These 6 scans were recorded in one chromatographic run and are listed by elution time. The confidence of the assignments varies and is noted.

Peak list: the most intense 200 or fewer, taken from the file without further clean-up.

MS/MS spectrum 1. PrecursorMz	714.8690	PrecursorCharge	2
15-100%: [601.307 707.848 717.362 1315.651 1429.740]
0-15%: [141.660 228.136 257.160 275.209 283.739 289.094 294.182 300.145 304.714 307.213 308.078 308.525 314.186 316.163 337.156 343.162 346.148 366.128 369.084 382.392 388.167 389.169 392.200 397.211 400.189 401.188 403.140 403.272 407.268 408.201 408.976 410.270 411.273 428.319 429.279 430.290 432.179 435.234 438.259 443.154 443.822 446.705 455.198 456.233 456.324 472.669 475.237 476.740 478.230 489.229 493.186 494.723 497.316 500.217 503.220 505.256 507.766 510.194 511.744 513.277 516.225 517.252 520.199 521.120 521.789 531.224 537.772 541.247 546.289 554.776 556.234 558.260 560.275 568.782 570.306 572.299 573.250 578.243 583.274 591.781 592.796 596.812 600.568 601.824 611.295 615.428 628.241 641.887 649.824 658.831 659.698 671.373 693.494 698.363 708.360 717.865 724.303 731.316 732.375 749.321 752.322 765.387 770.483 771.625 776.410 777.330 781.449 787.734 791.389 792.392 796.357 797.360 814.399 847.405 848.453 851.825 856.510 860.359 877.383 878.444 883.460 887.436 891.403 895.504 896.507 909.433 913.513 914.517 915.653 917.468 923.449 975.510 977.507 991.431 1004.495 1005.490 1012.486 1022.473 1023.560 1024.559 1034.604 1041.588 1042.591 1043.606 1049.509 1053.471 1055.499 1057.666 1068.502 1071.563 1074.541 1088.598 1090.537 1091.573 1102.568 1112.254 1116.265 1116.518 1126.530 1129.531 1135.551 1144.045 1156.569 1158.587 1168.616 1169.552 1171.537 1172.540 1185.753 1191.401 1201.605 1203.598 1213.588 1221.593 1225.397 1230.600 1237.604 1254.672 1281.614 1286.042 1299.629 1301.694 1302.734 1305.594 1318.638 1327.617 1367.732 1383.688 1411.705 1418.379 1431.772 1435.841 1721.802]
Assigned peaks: 228.136 -> b2, 294.182 -> y2, 388.167 -> b3, 389.169 -> b3 isotope, 407.268 -> y3, 503.220 -> b8-NH3++, 511.744 -> b8++, 516.225 -> b4, 573.250 -> b5, 592.796 -> y9-NH3++, 601.307 -> y9++, 649.824 -> y10-NH3++, 671.373 -> y5, 895.504 -> y7-H2O, 896.507 -> y7-H2O isotope, 913.513 -> y7, 914.517 -> y7 isotope, 1022.473 -> b8, 1023.560 -> y8-H2O, 1024.559 -> y8-H2O isotope, 1041.588 -> y8, 1042.591 -> y8 isotope, 1135.551 -> b9, 1201.605 -> y9, 1315.651 -> y10
Leading candidate: INC[+57.0215]QGK[+57.0215]TYLFK
Posterior probability: 0.75
Competing matches: none

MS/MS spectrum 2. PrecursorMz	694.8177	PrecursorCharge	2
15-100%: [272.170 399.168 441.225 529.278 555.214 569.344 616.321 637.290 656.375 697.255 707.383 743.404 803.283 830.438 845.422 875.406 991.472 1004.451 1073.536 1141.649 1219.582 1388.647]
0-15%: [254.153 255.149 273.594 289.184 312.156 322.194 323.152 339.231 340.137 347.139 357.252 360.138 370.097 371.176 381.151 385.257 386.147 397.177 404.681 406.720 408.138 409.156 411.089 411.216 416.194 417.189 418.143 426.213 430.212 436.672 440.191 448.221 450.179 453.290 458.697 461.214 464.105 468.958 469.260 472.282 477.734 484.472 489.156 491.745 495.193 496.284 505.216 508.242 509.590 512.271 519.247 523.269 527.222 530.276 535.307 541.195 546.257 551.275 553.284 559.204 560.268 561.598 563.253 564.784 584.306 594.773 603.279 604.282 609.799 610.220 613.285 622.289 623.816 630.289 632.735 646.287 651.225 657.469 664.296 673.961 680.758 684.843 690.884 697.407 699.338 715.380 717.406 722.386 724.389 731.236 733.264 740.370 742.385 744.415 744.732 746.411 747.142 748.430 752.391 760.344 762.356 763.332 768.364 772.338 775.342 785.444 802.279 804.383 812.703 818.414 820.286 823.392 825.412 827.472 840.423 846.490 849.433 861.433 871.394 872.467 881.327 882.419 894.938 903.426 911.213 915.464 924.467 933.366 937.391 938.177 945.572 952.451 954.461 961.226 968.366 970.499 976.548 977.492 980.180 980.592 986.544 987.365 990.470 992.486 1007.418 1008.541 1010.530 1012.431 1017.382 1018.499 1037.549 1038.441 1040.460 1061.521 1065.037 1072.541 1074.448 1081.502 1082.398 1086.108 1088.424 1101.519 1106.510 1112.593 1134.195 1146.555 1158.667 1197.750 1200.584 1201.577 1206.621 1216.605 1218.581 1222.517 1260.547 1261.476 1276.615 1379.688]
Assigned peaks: 255.149 -> y2-NH3, 272.170 -> y2, 371.176 -> a3, 381.151 -> b3-H2O, 385.257 -> y3, 399.168 -> b3, 406.720 -> y8-H2O++, 472.282 -> y4, 541.195 -> b4-H2O, 546.257 -> y10++, 559.204 -> b4, 569.344 -> y5, 630.289 -> y11-H2O++, 656.375 -> y6, 733.264 -> b6, 743.404 -> y7, 802.279 -> b7-H2O, 820.286 -> b7, 830.438 -> y8, 990.470 -> y9, 1260.547 -> y11-NH3
Leading candidate: [-18.0106]-EWTC[+57.0215]SSSPSLPR
Posterior probability: 0.70
Competing matches: none

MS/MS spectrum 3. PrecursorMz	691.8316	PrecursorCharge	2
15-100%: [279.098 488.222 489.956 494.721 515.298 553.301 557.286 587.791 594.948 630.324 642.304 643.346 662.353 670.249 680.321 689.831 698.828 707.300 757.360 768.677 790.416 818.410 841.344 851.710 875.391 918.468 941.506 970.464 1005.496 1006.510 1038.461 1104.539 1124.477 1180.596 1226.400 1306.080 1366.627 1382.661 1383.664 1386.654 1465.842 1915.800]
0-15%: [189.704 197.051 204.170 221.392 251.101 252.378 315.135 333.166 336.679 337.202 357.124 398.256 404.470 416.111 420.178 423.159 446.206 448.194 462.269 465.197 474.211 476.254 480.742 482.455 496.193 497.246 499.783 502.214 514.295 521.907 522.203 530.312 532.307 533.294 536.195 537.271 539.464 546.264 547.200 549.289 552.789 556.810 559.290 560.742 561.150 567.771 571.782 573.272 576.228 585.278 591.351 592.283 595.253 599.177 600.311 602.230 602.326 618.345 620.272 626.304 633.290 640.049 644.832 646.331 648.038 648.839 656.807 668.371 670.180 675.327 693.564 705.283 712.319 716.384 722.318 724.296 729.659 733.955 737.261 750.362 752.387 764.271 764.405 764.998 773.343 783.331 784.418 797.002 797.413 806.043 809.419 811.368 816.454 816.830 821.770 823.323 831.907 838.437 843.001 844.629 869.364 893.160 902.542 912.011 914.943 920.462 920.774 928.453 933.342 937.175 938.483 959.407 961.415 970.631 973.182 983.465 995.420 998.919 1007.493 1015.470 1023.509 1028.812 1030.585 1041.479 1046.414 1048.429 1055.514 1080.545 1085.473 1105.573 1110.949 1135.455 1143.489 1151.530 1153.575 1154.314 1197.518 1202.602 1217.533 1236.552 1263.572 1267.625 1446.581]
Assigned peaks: 251.101 -> a2, 279.098 -> b2, 465.197 -> b4, 514.295 -> y6, 552.789 -> y11++, 576.228 -> b5-NH3, 626.304 -> y7-NH3, 643.346 -> y7, 722.318 -> b6-H2O, 790.416 -> y8, 869.364 -> b7, 918.468 -> y9, 995.420 -> b9, 1005.496 -> y10, 1048.429 -> b10-H2O, 1236.552 -> b12, 1267.625 -> y12, 1382.661 -> p, 1383.664 -> p isotope
Leading candidate: DYVSQFEGS[-18.0106]ALGK
Posterior probability: 0.65
Competing matches: DYVSQFE[-18.0106]GSALGK (0.15)
The peaks do not settle the modification site.

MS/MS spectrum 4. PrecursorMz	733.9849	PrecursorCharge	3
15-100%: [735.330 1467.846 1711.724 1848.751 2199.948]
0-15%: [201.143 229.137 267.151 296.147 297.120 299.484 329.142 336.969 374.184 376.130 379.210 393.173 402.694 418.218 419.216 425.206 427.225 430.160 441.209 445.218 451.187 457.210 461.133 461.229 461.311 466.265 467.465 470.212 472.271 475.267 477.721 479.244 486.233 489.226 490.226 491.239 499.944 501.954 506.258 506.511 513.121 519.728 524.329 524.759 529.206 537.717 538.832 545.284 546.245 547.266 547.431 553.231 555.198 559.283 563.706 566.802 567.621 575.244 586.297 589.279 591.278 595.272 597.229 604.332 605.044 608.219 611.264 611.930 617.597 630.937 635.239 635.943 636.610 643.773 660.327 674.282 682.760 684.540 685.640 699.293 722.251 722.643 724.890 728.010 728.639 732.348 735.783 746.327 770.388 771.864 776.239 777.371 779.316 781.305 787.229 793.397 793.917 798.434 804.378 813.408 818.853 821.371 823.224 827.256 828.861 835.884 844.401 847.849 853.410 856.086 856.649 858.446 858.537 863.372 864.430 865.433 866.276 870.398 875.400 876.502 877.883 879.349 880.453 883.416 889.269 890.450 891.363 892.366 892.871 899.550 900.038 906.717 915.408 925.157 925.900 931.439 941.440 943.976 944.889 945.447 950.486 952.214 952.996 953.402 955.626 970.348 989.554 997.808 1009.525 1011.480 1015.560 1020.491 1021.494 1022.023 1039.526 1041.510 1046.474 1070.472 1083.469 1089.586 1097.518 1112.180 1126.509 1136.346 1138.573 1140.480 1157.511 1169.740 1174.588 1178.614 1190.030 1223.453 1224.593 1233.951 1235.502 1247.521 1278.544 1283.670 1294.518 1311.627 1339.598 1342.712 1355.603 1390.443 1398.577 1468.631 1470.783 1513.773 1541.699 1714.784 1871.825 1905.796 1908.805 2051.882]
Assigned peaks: 267.151 -> a2, 418.218 -> y3, 457.210 -> y8-H2O++, 461.229 -> a4, 489.226 -> b4, 546.245 -> b5, 547.266 -> y4, 635.943 -> y18+++, 699.293 -> b13++, 732.348 -> y6, 746.327 -> b7, 818.853 -> b16-NH3++, 847.849 -> y16-NH3++, 931.439 -> y8, 944.889 -> y18-NH3++, 953.402 -> y18++, 1046.474 -> y9, 1083.469 -> b10, 1468.631 -> b14, 1711.724 -> y16, 1848.751 -> y17, 1905.796 -> y18, 2199.948 -> p
Leading candidate: FFGHGAEDSLADQAANEWGR, carrying a sodium ion in place of a proton (+21.982 Da) at an undetermined site
Posterior probability: 0.90
Competing matches: none

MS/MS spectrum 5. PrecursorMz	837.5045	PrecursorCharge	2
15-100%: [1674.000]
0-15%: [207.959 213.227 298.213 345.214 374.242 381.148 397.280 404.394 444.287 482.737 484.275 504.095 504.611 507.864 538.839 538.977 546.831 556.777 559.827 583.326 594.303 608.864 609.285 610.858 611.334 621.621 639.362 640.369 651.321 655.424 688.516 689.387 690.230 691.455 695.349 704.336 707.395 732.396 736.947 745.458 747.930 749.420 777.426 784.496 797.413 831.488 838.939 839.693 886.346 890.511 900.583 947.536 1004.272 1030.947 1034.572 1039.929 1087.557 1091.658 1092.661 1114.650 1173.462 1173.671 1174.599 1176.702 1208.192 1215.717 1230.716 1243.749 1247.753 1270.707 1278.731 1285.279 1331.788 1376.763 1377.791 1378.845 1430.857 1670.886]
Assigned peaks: 298.213 -> b3, 345.214 -> y3, 397.280 -> b4, 444.287 -> y4, 610.858 -> y10++, 639.362 -> y11++, 777.426 -> b7, 784.496 -> y7, 890.511 -> b8, 1091.658 -> y9, 1092.661 -> y9 isotope, 1230.716 -> b11, 1376.763 -> y12, 1430.857 -> b13, 1674.000 -> p
Leading candidate: ALLVGEH[+57.0215]LNIIVTPK
Posterior probability: 0.40
Competing matches: none

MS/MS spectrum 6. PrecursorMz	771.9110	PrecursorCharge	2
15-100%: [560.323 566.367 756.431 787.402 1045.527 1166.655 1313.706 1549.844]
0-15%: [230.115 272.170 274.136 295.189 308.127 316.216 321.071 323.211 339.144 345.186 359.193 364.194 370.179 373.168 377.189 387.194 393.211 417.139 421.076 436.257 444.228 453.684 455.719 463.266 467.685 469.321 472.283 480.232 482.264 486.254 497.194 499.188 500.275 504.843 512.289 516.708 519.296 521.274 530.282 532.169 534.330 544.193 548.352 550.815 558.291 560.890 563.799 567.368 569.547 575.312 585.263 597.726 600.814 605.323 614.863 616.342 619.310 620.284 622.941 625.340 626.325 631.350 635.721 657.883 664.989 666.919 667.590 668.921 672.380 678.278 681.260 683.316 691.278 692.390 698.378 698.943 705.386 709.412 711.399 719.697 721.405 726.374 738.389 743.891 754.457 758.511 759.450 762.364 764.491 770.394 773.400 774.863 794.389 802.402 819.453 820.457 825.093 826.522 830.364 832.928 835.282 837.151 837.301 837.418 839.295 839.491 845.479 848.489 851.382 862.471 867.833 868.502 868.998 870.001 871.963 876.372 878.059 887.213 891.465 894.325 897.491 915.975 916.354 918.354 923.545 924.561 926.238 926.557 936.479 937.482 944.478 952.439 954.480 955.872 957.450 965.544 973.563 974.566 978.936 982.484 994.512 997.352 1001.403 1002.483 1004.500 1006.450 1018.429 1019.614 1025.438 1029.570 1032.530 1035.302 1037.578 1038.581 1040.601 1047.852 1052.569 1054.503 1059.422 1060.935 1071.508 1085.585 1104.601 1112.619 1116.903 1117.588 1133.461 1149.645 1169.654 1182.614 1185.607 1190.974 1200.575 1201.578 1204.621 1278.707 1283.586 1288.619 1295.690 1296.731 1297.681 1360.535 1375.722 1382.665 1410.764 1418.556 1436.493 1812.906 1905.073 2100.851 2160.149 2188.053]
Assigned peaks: 230.115 -> y2, 377.189 -> y3, 519.296 -> b10++, 575.312 -> b11-NH3++, 619.310 -> y5, 625.340 -> b6-H2O, 626.325 -> b6-NH3, 756.431 -> b7, 787.402 -> y7, 1019.614 -> b10-H2O, 1166.655 -> b11, 1295.690 -> b12-H2O, 1313.706 -> b12, 1410.764 -> b13
Leading candidate: QKISEGLPALEFPN
Posterior probability: 0.45
Competing matches: none

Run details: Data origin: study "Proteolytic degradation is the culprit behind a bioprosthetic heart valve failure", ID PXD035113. The sample was sourced from Homo sapiens. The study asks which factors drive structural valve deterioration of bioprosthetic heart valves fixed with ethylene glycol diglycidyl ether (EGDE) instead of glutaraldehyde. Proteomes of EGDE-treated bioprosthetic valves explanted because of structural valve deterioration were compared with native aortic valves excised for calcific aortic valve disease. Proteins were digested with trypsin. The experiment used maXis as its mass spectrometer.